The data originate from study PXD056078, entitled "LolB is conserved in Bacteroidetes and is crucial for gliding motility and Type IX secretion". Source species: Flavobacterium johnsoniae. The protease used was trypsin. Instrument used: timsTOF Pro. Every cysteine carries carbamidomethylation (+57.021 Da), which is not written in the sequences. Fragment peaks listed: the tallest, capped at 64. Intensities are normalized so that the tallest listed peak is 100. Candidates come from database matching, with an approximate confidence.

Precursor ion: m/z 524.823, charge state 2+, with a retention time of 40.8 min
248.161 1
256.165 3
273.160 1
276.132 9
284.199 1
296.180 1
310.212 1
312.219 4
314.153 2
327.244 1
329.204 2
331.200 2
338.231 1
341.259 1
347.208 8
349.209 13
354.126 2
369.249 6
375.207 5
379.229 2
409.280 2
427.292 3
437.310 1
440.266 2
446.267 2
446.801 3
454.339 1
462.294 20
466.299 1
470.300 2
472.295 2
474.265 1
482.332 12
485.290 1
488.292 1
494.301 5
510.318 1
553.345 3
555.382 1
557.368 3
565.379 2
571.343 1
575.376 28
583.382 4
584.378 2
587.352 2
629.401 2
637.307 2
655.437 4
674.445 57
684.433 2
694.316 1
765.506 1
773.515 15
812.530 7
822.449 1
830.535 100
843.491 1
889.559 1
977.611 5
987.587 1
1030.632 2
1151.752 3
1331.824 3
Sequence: AFGVVLITTK
Reliability: 99%
Mods: none
Chemical formula: C50H85N11O13
Bond coverage: 8 of 9
Specificity: one end was not made by the enzyme
Order not shown by the fragments: T9-K10
Matched peaks:
| m/z | ion |
|---|---|
| 248.161 | y2 |
| 256.165 | int GVV |
| 276.132 | b3 |
| 331.200 | y3-H2O |
| 347.208 | a4 |
| 349.209 | y3 |
| 369.249 | int GVVL |
| 375.207 | b4 |
| 427.292 | int VLIT |
| 462.294 | y4 |
| 474.265 | b5 |
| 557.368 | y5-H2O |
| 575.376 | y5 |
| 587.352 | b6 |
| 674.445 | y6 |
| 773.515 | y7 |
| 812.530 | y8-H2O |
| 830.535 | y8 |
| 977.611 | y9 |